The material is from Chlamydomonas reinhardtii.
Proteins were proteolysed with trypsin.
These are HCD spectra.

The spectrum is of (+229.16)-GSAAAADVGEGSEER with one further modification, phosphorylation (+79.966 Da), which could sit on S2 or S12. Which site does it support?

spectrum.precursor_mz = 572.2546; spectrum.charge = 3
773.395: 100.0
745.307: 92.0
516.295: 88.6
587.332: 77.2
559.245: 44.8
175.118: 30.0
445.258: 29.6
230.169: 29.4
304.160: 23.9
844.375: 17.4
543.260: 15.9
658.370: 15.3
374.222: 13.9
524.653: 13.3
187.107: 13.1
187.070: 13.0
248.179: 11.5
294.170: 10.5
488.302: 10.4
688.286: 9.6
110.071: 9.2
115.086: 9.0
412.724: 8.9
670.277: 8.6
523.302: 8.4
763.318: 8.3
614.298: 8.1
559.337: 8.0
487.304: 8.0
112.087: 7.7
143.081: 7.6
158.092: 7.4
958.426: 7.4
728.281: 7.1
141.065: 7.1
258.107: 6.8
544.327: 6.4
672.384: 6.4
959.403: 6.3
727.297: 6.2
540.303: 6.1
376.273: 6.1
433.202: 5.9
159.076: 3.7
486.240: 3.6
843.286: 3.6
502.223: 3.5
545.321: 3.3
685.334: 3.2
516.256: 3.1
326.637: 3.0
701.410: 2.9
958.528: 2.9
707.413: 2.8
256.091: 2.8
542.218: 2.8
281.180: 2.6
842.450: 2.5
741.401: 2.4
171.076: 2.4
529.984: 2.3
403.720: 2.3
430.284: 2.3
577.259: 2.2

The modification resides on S12; written in full, (+229.16)-GSAAAADVGEGS(+79.97)EER. Modification at S12 explains b4 at 516.295, b5 at 587.332 and b7 at 773.395; modification at S2 does not.

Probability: 99%
Peak assignments:
R-17 immonium: 112.087
internal AA-28: 115.086
internal SA-18: 141.065
internal AA: 143.081
y1-17: 158.092
internal SA: 159.076
y1: 175.118
internal AD: 187.070
intact tag: 230.169
internal AAD: 258.107
y2: 304.160
b2: 374.222
y3: 433.202
b3: 445.258
a4: 488.302
y4-98: 502.223
b4: 516.295
y5-98: 559.245
a5: 559.337
b5: 587.332
b6: 658.370
y6-98: 688.286
y7-98: 745.307
b7: 773.395
y7: 843.286
y8-98: 844.375
y9-98: 959.403